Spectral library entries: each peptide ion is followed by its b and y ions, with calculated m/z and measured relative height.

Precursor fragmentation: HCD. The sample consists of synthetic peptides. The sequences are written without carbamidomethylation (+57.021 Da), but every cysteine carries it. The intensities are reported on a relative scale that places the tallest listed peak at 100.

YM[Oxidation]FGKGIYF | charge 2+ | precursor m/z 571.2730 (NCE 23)
x:831.44 y:100 id:y7
x:813.40 y:65 id:b7
x:166.09 y:56 id:y1
x:329.15 y:52 id:y2
x:976.46 y:50 id:b8
x:311.11 y:42 id:b2
x:488.73 y:38 id:b8(2+)
x:684.37 y:17 id:y6
x:489.74 y:10 id:y8(2+)
x:978.48 y:9 id:y8
x:458.17 y:8 id:b3
x:407.20 y:3 id:b7(2+)
x:643.29 y:3 id:b5
x:627.35 y:2 id:y5
x:700.31 y:2 id:b6
x:499.26 y:1 id:y4

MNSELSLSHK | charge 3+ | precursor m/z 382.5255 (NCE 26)
x:571.32 y:100 id:y5
x:371.20 y:63 id:y3
x:684.40 y:59 id:y6
x:484.29 y:42 id:y4
x:284.17 y:25 id:y2
x:450.74 y:25 id:y8(2+)
x:813.45 y:24 id:y7
x:507.76 y:22 id:y9(2+)
x:246.09 y:21 id:b2
x:462.17 y:15 id:b4
x:286.16 y:13 id:y5(2+)
x:147.11 y:11 id:y1
x:333.12 y:10 id:b3
x:342.71 y:10 id:y6(2+)
x:242.65 y:7 id:y4(2+)
x:900.48 y:7 id:y8
x:575.25 y:3 id:b5
x:186.11 y:2 id:y3(2+)

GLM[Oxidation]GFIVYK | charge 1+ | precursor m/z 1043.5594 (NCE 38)
x:310.18 y:100 id:y2
x:409.24 y:49 id:y3
x:522.24 y:44 id:b5
x:147.11 y:43 id:y1
x:318.15 y:30 id:b3
x:171.11 y:29 id:b2
x:522.33 y:22 id:y4
x:635.32 y:9 id:b6
x:669.40 y:7 id:y5
x:726.42 y:7 id:y6

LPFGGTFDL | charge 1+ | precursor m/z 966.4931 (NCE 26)
x:853.41 y:100 id:y8
x:835.40 y:96 id:b8
x:720.37 y:36 id:b7
x:573.30 y:31 id:b6
x:211.14 y:20 id:b2
x:756.36 y:17 id:y7
x:415.23 y:16 id:b4
x:472.26 y:16 id:b5
x:358.21 y:15 id:b3
x:609.29 y:15 id:y6
x:394.20 y:5 id:y3
x:495.24 y:3 id:y4
x:552.27 y:3 id:y5

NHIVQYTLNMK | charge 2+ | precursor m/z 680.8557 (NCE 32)
x:252.11 y:100 id:b2
x:996.52 y:49 id:y8
x:365.19 y:44 id:b3
x:1109.60 y:29 id:y9
x:392.20 y:17 id:y3
x:897.45 y:16 id:y7
x:769.39 y:14 id:y6
x:606.33 y:12 id:y5
x:147.11 y:11 id:y1
x:278.15 y:11 id:y2
x:464.26 y:11 id:b4
x:505.28 y:10 id:y4
x:623.83 y:10 id:y10(2+)
x:592.32 y:7 id:b5
x:755.38 y:7 id:b6
x:1083.56 y:7 id:b9
x:856.43 y:5 id:b7
x:969.52 y:4 id:b8
x:428.72 y:3 id:b7(2+)

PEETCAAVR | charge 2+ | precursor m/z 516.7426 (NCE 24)
x:806.38 y:100 id:y7
x:227.10 y:79 id:b2
x:935.43 y:42 id:y8
x:677.34 y:41 id:y6
x:356.15 y:34 id:b3
x:576.29 y:24 id:y5
x:175.12 y:12 id:y1
x:416.26 y:11 id:y4
x:457.19 y:11 id:b4
x:345.22 y:8 id:y3
x:274.19 y:5 id:y2
x:759.30 y:4 id:b7
x:858.37 y:4 id:b8
x:468.22 y:3 id:y8(2+)
x:617.22 y:3 id:b5
x:688.26 y:2 id:b6

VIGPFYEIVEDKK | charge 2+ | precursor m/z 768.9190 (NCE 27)
x:662.84 y:100 id:y11(2+)
x:1324.68 y:40 id:y11
x:634.33 y:29 id:y10(2+)
x:719.38 y:16 id:y12(2+)
x:1023.54 y:13 id:y8
x:213.16 y:11 id:b2
x:860.47 y:11 id:y7
x:275.21 y:10 id:y2
x:519.28 y:8 id:y4
x:618.35 y:8 id:y5
x:731.43 y:7 id:y6
x:1267.66 y:7 id:y10
x:147.11 y:5 id:y1
x:270.18 y:5 id:b3
x:390.23 y:5 id:y3
x:806.41 y:5 id:b7
x:1170.60 y:5 id:y9
x:585.81 y:3 id:y9(2+)
x:677.37 y:2 id:b6
x:1262.63 y:2 id:b11
x:514.30 y:1 id:b5
x:919.49 y:1 id:b8